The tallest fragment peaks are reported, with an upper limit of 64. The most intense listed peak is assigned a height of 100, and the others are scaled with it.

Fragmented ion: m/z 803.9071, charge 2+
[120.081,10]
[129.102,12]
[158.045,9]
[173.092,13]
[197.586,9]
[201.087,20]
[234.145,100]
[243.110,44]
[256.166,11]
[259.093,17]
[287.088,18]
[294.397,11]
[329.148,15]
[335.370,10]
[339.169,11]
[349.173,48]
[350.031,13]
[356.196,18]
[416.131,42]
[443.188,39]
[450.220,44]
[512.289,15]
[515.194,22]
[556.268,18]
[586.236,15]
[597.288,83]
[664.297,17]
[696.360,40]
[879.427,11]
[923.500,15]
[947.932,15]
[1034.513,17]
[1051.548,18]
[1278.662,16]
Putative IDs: {"AEQNIQNLVFTN(deam)SK": 0.99}
Modifications: deamidation on N12 | Formula: C69H111N19O25 | Bond coverage: 10 of 13 | Taxon: Trichoplusia ni | Observed mass: 1605.800 Da
Assignments:
[120.081,10] (imm(F))
[129.102,12] (y1-H2O)
[158.045,9] (unknown)
[173.092,13] (a2)
[197.586,9] (unknown)
[201.087,20] (b2)
[234.145,100] (y2)
[243.110,44] (int. QN)
[256.166,11] (unknown)
[259.093,17] (unknown)
[287.088,18] (unknown)
[294.397,11] (unknown)
[329.148,15] (b3)
[335.370,10] (unknown)
[339.169,11] (unknown)
[349.173,48] (y3)
[350.031,13] (unknown)
[356.196,18] (int. QNI)
[416.131,42] (unknown)
[443.188,39] (b4)
[450.220,44] (y4)
[512.289,15] (unknown)
[515.194,22] (unknown)
[556.268,18] (b5)
[586.236,15] (unknown)
[597.288,83] (y5)
[664.297,17] (unknown)
[696.360,40] (y6)
[879.427,11] (unknown)
[923.500,15] (y8)
[947.932,15] (unknown)
[1034.513,17] (y9-NH3)
[1051.548,18] (y9)
[1278.662,16] (y11)

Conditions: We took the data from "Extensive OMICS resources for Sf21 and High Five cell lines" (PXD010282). Organisms in this study: Spodoptera frugiperda and Trichoplusia ni. Conditions of this sample: strain: High Five; material: cells; extract: tryptic peptides, high pH reversed-phase prefractionated; method: MaxQuant Andromeda peak list, HCD FTMS. Proteins were subjected to digestion with trypsin. The peak lists were processed by MaxQuant, which moves fragments of known charge to their 1+ m/z.